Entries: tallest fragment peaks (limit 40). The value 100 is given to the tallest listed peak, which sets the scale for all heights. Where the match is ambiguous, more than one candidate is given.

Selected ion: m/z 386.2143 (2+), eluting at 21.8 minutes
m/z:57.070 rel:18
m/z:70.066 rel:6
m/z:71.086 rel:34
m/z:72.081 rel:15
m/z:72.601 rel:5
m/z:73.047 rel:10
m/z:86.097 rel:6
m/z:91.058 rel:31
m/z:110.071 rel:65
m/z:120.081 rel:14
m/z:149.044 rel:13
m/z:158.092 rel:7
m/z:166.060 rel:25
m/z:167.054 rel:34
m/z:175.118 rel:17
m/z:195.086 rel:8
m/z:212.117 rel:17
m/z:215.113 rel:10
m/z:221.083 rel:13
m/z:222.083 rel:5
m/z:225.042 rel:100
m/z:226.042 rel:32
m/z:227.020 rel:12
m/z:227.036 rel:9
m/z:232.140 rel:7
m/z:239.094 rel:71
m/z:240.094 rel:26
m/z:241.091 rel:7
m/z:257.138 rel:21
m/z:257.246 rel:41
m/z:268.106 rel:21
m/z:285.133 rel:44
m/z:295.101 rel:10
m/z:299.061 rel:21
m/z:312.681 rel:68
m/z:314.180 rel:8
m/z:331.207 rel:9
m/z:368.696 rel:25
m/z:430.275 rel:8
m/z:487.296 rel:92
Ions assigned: 175.118 y1; 232.140 y2; 331.207 y3; 430.275 y4; 487.296 y5; 312.681 y6^2; 285.133 b2; 158.092 y1-NH3; 215.113 y2-NH3; 314.180 y3-NH3; 257.138 a2; 72.081 Imm-V; 110.071 Imm-H; 120.081 Imm-F
Sequences that fit:
- FHGVVGR, 0.99
Modified residues: none; Monoisotopic mass: 770.4188 Da; Explained intensity: 39%; Bonds covered: 6 of 6; Observed mass: 770.414 Da; Termini: one end was not made by the enzyme

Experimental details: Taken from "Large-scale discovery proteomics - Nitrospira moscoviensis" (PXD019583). The sample derives from Nitrospira moscoviensis. Experimental condition: run type: fraction series; strain: M-1; genome: NZ_CP011801.1; material: cells; medium: NOB mineral salts medium with nitrite; setting: membrane bioreactor, steady state; extract: soluble protein fraction, high pH reversed-phase fractionated; fraction: high pH fraction 7. Cleaved with trypsin. MS instrument: Q Exactive.